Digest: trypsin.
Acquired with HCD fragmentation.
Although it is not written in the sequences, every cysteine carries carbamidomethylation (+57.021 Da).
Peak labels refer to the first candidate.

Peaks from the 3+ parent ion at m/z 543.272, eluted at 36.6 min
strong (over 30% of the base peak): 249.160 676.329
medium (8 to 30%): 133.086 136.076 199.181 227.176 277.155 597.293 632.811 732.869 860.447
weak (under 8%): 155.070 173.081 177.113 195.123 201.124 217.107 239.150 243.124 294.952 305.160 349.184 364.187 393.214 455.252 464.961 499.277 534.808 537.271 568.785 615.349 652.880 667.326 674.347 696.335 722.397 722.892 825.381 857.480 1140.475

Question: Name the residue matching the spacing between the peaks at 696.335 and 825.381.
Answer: The spacing of 129.046 matches glutamine (Q) with deamidation, whose residue mass is 129.043.

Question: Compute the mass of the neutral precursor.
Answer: Using (m/z − 1.00728) × 3, the mass is 1626.794 Da.

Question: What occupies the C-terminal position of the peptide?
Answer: It is arginine (R).

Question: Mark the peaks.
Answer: 136.076 -> Imm-Y; 201.124 -> int(LS); 249.160 -> a2; 277.155 -> b2; 364.187 -> b3; 537.271 -> p-H2O 3+; 568.785 -> y9 2+; 597.293 -> y10 2+; 632.811 -> y11 2+; 667.326 -> y12-H2O 2+; 676.329 -> y12 2+; 696.335 -> y5; 732.869 -> y13 2+; 825.381 -> y6

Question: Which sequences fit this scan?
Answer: YLSAGPTLQ[+0.9840]YDKDR (confidence 99%)

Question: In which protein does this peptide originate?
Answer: Vang-like protein 1 (VANGL1, Q8TAA9), residues 444 to 457.

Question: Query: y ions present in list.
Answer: y5, y6, y9, y10, y11, y12 and y13.